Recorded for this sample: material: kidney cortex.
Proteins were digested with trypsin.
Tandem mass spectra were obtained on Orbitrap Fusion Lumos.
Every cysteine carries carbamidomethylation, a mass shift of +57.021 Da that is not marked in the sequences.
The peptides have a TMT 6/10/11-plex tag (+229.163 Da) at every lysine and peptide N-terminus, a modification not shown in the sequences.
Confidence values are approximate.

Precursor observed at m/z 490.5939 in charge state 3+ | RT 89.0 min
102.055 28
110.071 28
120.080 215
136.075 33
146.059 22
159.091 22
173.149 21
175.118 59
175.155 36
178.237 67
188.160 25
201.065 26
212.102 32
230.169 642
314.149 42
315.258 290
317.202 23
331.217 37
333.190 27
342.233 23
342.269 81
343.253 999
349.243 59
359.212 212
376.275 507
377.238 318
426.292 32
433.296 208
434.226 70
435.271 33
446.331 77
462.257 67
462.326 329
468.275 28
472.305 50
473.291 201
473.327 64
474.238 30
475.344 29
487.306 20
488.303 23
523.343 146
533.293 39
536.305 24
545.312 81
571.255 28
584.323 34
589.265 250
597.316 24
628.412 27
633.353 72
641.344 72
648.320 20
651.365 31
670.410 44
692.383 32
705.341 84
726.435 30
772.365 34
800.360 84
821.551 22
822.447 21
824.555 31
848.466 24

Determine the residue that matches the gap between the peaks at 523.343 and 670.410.
Observed 147.067, residue mass 147.068, matched to phenylalanine (F).

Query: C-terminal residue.
Lysine (K).

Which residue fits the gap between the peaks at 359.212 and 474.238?
Subtraction gives 115.026, which matches the residue mass of aspartate (D) (115.027).

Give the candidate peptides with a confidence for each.
EDDPNFFK
Est. probability: 0.98
Next best: none found

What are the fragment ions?
imm. E at 102.055, imm. F at 120.080, tag ion at 230.169, a1 at 331.217, b1 at 359.212, y1 at 376.275, b2 at 474.238, y2 at 523.343, b3-H2O at 571.255, b3 at 589.265, y3 at 670.410, a5 at 772.365, b5 at 800.360

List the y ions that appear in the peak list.
y1, y2 and y3.

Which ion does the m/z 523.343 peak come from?
Assignment for m/z 523.343: y2, i.e. the last 2 residues (FK), charge 1+.